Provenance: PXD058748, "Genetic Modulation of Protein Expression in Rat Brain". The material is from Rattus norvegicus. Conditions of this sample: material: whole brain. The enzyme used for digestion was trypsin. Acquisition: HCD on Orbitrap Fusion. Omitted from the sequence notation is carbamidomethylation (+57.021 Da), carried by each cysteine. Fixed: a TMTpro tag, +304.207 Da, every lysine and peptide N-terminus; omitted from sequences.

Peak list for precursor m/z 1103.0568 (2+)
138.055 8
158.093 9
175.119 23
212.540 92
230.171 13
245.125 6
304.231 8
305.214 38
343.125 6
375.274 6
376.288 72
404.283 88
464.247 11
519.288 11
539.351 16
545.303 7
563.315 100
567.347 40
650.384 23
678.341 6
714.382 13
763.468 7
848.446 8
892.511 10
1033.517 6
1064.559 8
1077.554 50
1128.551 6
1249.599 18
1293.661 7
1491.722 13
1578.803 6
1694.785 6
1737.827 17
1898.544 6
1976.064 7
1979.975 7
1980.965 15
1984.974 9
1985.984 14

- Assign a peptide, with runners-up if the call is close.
  VYM(+15.99)LEGDTQVADVTTSR, 99%

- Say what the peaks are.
  - y_1, 175.12
- y_4, 464.25
- y_5, 563.32
- y_6, 678.34
- y_8, 848.45
- y_10, 1077.55
- y_12, 1249.60
- y_14, 1491.72
- b_1, 404.28
- b_2, 567.35
- b_3, 714.38
- b_7, 1128.55
- y_1-NH3, 158.09
- y_2-NH3, 245.13
- y_5-H2O, 545.30
- y_16-CH4SO, 1737.83
- b_3-CH4SO, 650.38
- b_4-CH4SO, 763.47
- b_5-CH4SO, 892.51
- b_7-CH4SO, 1064.56
- b_9-CH4SO, 1293.66
- b_12-CH4SO, 1578.80
- a_1, 376.29
- a_2, 539.35
- whole tag, 305.21

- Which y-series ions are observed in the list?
  y1, y4, y5, y6, y8, y10, y12 and y14.